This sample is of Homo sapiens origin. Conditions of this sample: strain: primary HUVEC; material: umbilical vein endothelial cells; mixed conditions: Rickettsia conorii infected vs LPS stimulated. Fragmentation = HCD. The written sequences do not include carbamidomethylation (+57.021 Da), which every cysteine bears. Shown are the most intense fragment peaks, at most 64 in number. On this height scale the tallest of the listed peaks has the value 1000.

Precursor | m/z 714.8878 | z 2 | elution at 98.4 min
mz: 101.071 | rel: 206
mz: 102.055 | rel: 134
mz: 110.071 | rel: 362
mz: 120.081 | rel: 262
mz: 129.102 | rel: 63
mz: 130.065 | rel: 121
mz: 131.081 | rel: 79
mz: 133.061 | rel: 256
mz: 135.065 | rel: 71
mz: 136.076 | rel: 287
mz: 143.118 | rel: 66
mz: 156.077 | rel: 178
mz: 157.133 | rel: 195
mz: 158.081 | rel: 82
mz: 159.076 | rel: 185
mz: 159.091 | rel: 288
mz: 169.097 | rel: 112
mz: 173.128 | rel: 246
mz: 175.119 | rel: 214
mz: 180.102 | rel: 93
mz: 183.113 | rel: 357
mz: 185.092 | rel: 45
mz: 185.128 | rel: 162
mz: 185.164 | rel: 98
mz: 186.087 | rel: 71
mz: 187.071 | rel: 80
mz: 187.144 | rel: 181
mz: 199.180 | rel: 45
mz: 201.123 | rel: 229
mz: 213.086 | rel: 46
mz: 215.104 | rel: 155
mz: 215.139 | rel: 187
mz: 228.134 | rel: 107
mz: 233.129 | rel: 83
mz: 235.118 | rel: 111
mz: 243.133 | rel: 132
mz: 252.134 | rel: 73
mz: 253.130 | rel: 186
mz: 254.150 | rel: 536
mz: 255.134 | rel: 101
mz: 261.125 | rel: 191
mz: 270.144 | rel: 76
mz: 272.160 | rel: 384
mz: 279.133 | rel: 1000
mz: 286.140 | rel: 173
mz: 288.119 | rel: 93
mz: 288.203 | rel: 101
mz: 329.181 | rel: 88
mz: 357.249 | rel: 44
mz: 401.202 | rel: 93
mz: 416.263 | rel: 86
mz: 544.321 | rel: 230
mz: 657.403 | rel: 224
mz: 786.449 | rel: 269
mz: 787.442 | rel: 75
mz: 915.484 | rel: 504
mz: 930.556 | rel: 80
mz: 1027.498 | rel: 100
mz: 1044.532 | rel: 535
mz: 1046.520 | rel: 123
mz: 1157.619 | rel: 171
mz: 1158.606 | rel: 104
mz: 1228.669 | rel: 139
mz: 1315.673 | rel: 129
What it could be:
* ISALEEQ(+0.98)LQQIR | 0.99
Mods: deamidation on Q7; Theoretical neutral mass: 1427.7620 Da; Protein: Keratin, type I cytoskeletal 10 (KRT10, P13645); Species: Homo sapiens; Stretches of unproven order: none
Fragment assignments: 175.12 -> y1, 288.20 -> y2, 416.26 -> y3, 544.32 -> y4, 657.40 -> y5, 786.45 -> y6, 915.48 -> y7, 1044.53 -> y8, 1157.62 -> y9, 1228.67 -> y10, 1315.67 -> y11, 201.12 -> b2, 272.16 -> b3, 1027.50 -> y8-17, 183.11 -> b2-18, 254.15 -> b3-18, 173.13 -> a2, 401.20 -> int(SALE), 101.07 -> imm(Q), 102.06 -> imm(E)